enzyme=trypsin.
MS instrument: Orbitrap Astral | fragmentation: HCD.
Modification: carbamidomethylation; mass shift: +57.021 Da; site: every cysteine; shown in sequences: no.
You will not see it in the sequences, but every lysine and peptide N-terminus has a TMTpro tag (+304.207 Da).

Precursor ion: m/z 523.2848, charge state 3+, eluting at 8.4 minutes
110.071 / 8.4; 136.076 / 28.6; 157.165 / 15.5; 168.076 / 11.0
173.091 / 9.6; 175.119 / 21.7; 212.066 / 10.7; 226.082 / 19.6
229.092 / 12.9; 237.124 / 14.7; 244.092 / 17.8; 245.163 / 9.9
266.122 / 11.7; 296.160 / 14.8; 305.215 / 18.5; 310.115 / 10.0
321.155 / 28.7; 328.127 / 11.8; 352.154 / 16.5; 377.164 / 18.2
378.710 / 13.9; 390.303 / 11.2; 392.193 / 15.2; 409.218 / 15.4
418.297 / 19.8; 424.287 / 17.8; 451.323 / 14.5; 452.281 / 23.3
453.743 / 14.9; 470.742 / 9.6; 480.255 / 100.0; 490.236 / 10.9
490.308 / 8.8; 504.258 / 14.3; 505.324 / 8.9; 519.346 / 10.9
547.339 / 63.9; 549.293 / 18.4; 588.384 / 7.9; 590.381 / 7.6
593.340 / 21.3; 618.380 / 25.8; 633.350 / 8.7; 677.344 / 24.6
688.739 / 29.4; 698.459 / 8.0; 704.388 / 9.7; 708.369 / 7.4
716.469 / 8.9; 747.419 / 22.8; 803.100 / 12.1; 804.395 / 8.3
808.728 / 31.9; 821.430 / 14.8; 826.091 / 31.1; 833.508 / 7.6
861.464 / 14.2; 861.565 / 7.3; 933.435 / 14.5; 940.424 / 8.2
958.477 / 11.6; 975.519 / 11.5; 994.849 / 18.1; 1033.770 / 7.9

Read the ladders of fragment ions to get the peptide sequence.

The neutral mass is 1566.833 Da for the 3+ precursor at m/z 523.2848.

Start at 19.018 (water plus a proton) and follow the y series from the C-terminus:
y1 175.119: +156.101 = R
y3 409.218: +234.099 = possibly A + Y, or F + S, or H + P
y4 480.255: +71.037 = A
y5 593.340: +113.085 = L/I
y7 821.430: +228.090 = possibly M + P, or N + N
Between the last y ion and the whole peptide (MH+): 746.41 = an unassigned stretch

b fragments, read from the N-terminus, starting with one proton (1.007):
b1 418.297: +417.290 = L/I with the terminal +304.21
b2 547.339: +129.042 = E
b3 618.380: +71.041 = A
b4 747.419: +129.039 = E
b5 861.464: +114.045 = N
b6 975.519: +114.055 = N

So far the sequence reads LEAENNLA(234.099 Da)R, with masses in place of the unread parts. Each L may be isoleucine.

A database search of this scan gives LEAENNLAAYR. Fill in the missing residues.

Gap 234.099 -> AY (234.100)
Whole peptide: calculated 1566.833 Da, measured 1566.833.

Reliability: high, 99%
Assigned peaks:
  136.08 Imm-Y
  175.12 y(1)
  226.08 int(EN-H2O)
  229.09 int(NN)
  244.09 int(EN)
  305.22 tag ion
  321.16 y(2)-NH3
  390.30 a(1)
  392.19 y(3)-NH3
  409.22 y(3)
  418.30 b(1)
  480.26 y(4)
  519.35 a(2)
  547.34 b(2)
  590.38 a(3)
  593.34 y(5)
  618.38 b(3)
  747.42 b(4)
  804.40 y(7)-NH3
  821.43 y(7)
  861.46 b(5)
  933.44 y(8)-NH3
  958.48 b(6)-NH3
  975.52 b(6)